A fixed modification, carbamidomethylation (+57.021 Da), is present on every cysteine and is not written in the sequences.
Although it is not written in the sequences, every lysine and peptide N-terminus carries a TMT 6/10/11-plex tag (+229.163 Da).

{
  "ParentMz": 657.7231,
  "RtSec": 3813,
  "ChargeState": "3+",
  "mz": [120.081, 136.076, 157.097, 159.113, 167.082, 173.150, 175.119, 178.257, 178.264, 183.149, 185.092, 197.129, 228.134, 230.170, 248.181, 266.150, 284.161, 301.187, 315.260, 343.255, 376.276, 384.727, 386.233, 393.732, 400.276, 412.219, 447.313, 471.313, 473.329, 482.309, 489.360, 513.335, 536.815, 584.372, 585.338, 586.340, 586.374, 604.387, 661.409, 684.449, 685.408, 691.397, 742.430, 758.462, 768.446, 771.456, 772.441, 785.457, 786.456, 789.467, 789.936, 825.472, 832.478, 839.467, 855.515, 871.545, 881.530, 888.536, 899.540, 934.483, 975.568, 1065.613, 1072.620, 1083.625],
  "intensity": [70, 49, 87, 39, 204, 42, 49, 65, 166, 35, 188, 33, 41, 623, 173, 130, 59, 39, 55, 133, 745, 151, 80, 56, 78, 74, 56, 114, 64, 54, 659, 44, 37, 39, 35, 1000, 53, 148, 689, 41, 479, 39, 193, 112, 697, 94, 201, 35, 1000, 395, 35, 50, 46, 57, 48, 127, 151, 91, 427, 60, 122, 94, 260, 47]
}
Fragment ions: 376.28 y1 | 489.36 y2 | 604.39 y3 | 661.41 y4 | 789.47 y5 | 888.54 y6 | 975.57 y7 | 1072.62 y8 | 536.82 y8^2+ | 343.26 b1 | 400.28 b2 | 471.31 b3 | 586.34 b4 | 685.41 b5 | 786.46 b6 | 899.54 b7 | 1083.63 b9 | 586.37 y3-H2O | 771.46 y5-H2O | 772.44 y5-NH3 | 386.23 y5-H2O^2+ | 768.45 b6-H2O | 881.53 b7-H2O | 1065.61 b9-H2O | 315.26 a1 | 758.46 a6 | 871.55 a7 | 157.10 int. PS-CO | 167.08 int. PS-H2O | 185.09 int. PS | 228.13 int. VQ | 266.15 int. PSV-H2O | 284.16 int. PSV | 412.22 int. PSVQ | 230.17 cleaved tag
Assignment: LGADVTLPSVQGDLK
How sure: high
PTMs: only the fixed ones | Error: +1.1 ppm | Share of listed intensity explained: 84% | Protein: Protein AHNAK2 isoform X2 (Ahnak2, A0A9J7FZR3) | Protein's organism: Cricetulus griseus | Precursor neutral mass: 1970.147 Da | Order taken from the database: none

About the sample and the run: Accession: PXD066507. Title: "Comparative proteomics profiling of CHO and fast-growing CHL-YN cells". The specimen is from Cricetulus griseus. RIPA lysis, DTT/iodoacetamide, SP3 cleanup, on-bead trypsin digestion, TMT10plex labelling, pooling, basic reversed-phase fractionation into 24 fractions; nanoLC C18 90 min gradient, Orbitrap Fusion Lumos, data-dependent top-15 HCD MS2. Sample conditions: tmt channels: CHO-K1-IgG cells, CHL-YN-IgG cells, lung tissue (triplicates); fraction: 12. The sample was digested using trypsin. Instrument: Orbitrap Fusion Lumos, HCD.